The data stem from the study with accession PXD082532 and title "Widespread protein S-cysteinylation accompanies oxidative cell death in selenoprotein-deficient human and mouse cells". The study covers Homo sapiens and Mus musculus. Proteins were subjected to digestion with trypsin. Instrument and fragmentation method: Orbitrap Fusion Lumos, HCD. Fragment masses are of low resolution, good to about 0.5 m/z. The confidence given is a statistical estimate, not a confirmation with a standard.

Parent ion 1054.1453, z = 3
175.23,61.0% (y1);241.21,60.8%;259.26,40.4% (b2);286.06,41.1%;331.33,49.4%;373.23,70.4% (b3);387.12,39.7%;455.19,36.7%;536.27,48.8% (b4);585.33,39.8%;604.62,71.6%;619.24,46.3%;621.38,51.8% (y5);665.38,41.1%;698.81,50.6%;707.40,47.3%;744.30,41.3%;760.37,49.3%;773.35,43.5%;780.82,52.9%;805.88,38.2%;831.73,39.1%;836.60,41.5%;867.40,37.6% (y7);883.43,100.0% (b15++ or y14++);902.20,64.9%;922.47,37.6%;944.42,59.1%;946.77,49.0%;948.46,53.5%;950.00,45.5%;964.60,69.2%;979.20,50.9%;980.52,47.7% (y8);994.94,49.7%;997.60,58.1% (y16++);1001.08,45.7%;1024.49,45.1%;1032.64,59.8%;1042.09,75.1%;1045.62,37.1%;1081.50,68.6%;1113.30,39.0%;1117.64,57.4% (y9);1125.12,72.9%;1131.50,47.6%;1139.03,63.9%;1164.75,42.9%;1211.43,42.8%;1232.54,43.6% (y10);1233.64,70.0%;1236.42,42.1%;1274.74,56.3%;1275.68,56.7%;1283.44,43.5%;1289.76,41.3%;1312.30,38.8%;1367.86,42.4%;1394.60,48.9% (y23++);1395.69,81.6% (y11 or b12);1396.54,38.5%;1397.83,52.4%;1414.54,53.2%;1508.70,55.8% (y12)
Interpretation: [Acetyl]-DTNYTLNTDSLDWALYDHLMDFLADR
Estimated confidence: fairly confident
Other candidates: nothing close
Modifications: acetylation on the N-terminus
Calculated mass: 3159.4131 Da
Mass error: +0.3 ppm
Intensity explained: 24%
Bond coverage: 11 of 25
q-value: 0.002
Residues whose order the peaks leave open: D1-T2, T5-S10, L11-A14, L15-Y16, M20-D21, F22-D25